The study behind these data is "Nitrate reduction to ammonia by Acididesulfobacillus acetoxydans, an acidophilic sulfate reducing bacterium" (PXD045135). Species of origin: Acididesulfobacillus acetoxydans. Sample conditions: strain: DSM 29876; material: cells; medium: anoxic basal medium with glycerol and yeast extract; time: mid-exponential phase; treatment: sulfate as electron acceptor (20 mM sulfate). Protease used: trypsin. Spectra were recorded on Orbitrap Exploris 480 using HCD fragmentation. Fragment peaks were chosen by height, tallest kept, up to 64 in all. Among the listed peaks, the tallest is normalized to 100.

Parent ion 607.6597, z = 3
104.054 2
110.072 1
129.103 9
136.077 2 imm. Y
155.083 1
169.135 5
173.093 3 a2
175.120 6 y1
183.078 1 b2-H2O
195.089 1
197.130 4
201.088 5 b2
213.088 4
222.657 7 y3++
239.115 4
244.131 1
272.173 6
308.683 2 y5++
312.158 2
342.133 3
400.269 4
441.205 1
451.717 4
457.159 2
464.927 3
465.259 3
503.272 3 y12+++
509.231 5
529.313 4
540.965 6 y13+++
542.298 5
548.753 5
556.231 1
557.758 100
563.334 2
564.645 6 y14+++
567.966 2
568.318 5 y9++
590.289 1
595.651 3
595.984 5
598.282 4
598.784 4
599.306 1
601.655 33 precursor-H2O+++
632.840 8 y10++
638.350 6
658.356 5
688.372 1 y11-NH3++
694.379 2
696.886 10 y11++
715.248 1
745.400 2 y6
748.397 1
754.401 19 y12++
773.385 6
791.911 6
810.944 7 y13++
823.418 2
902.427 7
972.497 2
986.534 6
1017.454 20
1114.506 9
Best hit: EAIDKEYKVEGDLRR - firm
PTMs: none | Formula: C78H129N23O27 | Theoretical neutral mass: 1819.9428 Da | Error: +7.9 ppm | Intensity explained: 31% | Cleavages seen: 10 of 14 | From protein: Small ribosomal subunit protein uS13 (rpsM, A0A8S0Y203) | Taxon: Acididesulfobacillus acetoxydans | Residues the ladder does not order: Y7-V9, G11-D12, L13-R14